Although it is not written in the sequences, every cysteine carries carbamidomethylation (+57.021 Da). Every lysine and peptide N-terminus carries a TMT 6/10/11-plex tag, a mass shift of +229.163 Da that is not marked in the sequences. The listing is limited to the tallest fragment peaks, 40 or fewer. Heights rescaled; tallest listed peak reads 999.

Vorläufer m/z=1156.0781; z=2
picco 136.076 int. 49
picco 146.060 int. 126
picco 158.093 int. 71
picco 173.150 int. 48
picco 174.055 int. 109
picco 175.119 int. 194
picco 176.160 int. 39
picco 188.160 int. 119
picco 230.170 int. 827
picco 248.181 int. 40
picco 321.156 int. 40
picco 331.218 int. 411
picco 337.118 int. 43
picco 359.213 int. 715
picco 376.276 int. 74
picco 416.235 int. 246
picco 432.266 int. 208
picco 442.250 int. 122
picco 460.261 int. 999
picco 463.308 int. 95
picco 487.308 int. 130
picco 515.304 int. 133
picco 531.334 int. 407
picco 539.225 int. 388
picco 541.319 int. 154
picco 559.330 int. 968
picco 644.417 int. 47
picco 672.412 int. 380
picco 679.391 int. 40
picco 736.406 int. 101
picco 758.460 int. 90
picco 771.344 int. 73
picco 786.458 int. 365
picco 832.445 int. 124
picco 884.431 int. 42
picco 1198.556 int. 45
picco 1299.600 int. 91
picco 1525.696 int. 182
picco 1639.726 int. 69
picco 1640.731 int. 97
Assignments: {"y1 +R": 175.119, "y5": 771.344, "y6 +I": 884.431, "y9 +GEQ": 1198.556, "y10 +T": 1299.600, "y12 +PE": 1525.696, "y13 +N": 1639.726, "b1 +E": 359.213, "b2 +T": 460.261, "b3 +V": 559.330, "b4 +I": 672.412, "b5 +N": 786.458, "y1-NH3": 158.093, "y2-NH3": 321.156, "y3-NH3": 539.225, "b2-H2O": 442.250, "b3-H2O": 541.319, "a1": 331.218, "a2": 432.266, "a3": 531.334, "a4": 644.417, "a5": 758.460, "Y immonium": 136.076, "cleaved tag": 230.170, "y13 M+1": 1640.731}
ID: ETVINPETGEQIQSW(diox)YR [0.85]
Modifications: dioxidation on W15
Matched intensity: 83%
Bond coverage: 10 of 16
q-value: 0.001
From protein: Dipeptidyl peptidase 3 (Dpp3, Q99KK7)
Measured neutral mass: 2310.142 Da
Residues the ladder does not order: P6-E7, G9-Q11, Q13-Y16

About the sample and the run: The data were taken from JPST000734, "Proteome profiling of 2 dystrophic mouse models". The sample under study is from Mus musculus. Sample conditions: strain: C57BL/6 background; material: tibialis anterior muscle; health: mixed: healthy and Duchenne muscular dystrophy models; multiplexed genotypes: wild type, mdx, mdx52 (3 mice each); fraction: IEF fraction 28. enzyme=trypsin. Mass spectrometer Q Exactive, fragmentation HCD.